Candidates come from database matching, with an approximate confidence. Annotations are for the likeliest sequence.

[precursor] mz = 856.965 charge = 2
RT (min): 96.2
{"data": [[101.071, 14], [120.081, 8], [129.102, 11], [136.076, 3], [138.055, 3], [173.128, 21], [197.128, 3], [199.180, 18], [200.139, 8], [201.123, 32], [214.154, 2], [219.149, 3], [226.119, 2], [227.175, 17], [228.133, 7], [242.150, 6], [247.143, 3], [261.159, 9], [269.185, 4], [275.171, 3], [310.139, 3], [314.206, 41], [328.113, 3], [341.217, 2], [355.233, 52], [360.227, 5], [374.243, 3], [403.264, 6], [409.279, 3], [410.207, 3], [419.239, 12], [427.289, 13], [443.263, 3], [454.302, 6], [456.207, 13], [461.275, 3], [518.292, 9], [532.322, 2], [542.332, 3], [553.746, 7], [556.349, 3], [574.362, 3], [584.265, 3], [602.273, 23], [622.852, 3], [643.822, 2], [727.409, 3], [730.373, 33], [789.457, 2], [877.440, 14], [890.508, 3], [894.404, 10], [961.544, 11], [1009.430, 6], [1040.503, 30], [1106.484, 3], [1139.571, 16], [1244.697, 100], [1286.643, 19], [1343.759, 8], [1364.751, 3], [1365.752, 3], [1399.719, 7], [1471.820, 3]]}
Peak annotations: 275.17 -> y2, 403.26 -> y3, 518.29 -> y4, 730.37 -> y6, 877.44 -> y7, 1040.50 -> y8, 1139.57 -> y9, 1286.64 -> y10, 643.82 -> y10++, 1399.72 -> y11, 201.12 -> b2, 314.21 -> b3, 427.29 -> b4, 574.36 -> b5, 129.10 -> y1-H2O, 409.28 -> b4-H2O, 556.35 -> b5-H2O, 173.13 -> a2, 328.11 -> internal-PDD, 360.23 -> internal-LFV, 374.24 -> internal-ILF, 410.21 -> internal-FVY, 456.21 -> internal-PDDK, 584.27 -> internal-PDDKQ, 101.07 -> imm Q, 120.08 -> imm F, 136.08 -> imm Y
Potential peptides:
1. SIILFVYFPDDKQK (prob. 99%)
Chemical formula: C83H125N17O22 | Theoretical neutral mass: 1711.9185 Da | Bond coverage: 10 of 13 | Source protein: Lipocalin/cytosolic fatty-acid binding domain-containing protein (LOC100050100, A0A9L0RPN5) | Neutral mass: 1711.915 Da

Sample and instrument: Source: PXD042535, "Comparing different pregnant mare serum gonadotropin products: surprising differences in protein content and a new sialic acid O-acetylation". Sample from Equus caballus. Sample details: material: pregnant mare serum gonadotropin product; product: company D. Digestion protease: trypsin. The measurements were made on Q Exactive.